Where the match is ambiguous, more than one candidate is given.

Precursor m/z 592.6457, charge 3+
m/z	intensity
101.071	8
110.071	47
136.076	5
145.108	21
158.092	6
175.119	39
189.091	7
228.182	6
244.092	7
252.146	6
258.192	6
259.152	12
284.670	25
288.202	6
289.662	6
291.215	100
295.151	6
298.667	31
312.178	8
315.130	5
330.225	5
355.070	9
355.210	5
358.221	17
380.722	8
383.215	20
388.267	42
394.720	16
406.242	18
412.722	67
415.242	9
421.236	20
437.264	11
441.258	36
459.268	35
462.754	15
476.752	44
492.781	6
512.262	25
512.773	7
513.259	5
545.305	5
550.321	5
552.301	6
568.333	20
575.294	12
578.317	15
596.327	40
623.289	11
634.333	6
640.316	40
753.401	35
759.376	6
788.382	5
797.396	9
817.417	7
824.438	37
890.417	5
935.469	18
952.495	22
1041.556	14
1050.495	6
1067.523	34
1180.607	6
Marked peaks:
- 175.119: y1 +R
- 312.178: y2 +H
- 383.215: y3 +A
- 512.262: y4 +E
- 640.316: y5 +Q
- 753.401: y6 +L
- 1067.523: y9 +DQA
- 1180.607: y10 +I
- 259.152: b1 +(itraq4)-N
- 358.221: b2 +V
- 459.268: b3 +T
- 596.327: b4 +H
- 298.667: b4++
- 355.210: b5++ +I
- 824.438: b6 +D
- 412.722: b6++
- 952.495: b7 +Q
- 476.752: b7++
- 158.092: y1-NH3
- 295.151: y2-NH3
- 623.289: y5-NH3
- 1050.495: y9-NH3
- 441.258: b3-H2O
- 578.317: b4-H2O
- 289.662: b4-H2O++
- 935.469: b7-NH3
- 330.225: a2
- 568.333: a4
- 244.092: int DQ
- 315.130: int DQA
- 101.071: Q immonium
- 110.071: H immonium
- 145.108: cleaved tag
Suggested sequence: (itraq4)-NVTHIDQALQEAHR - secure
Modified residues: an iTRAQ 4-plex tag on the N-terminus
Monoisotopic mass: 1774.9196 Da
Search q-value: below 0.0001
Protein's organism: Mus musculus
Stretches of unproven order: none

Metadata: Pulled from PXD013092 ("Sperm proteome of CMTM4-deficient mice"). The sample was prepared from Mus musculus. Sample conditions: material: sperm; itraq mix: Cmtm4 knockout and wild type. Protein cleavage by trypsin. Measured on Q Exactive.